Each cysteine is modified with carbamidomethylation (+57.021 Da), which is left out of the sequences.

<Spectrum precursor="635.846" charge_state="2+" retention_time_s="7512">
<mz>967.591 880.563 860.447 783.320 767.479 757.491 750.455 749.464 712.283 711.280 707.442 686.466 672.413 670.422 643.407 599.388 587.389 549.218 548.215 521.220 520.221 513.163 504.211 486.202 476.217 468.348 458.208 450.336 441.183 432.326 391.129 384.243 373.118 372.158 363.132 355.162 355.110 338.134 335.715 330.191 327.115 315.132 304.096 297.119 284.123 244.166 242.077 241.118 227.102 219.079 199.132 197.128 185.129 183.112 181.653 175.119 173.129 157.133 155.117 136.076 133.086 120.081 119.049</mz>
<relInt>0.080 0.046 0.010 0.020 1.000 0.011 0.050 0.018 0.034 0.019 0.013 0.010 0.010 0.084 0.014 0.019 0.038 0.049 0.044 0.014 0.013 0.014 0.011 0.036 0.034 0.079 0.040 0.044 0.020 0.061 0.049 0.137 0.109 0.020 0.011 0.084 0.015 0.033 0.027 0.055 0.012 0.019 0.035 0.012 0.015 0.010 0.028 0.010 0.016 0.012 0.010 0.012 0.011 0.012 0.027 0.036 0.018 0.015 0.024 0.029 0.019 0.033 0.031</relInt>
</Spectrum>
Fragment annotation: 175.12 [y1 +R], 670.42 [y6], 335.72 [y6++], 767.48 [y7 +P], 384.24 [y7++], 880.56 [y8 +I], 967.59 [y9 +S], 304.10 [b3 +N(+0.98)GM], 391.13 [b4 +S], 504.21 [b5 +I], 749.46 [y7-H2O], 750.46 [y7-NH3], 373.12 [b4-H2O], 486.20 [b5-H2O], 363.13 [a4], 476.22 [a5], 157.13 [int AL-CO], 185.13 [int AL], 219.08 [int MS]
Assignment: N(+0.98)GMSIPPALTLR
Assignment confidence: 0.85
PTMs: deamidation on N1; Molecular formula: C55H95N15O17S; Bonds covered: 5 of 11; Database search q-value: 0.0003; Protein match: Putative L-lactate dehydrogenase (lldD, P9WND5); Location: 202-213; Protein's organism: Mycobacterium tuberculosis; Observed mass: 1269.677 Da; Stretches of unproven order: N1-M3, P7-L11

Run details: The analysed material came from Mycobacterium tuberculosis H37Rv. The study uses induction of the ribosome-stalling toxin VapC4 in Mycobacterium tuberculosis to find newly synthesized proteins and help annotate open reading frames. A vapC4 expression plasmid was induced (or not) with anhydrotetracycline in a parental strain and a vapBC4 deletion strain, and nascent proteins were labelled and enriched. The enzyme used for digestion was trypsin. Instrument: Orbitrap Eclipse.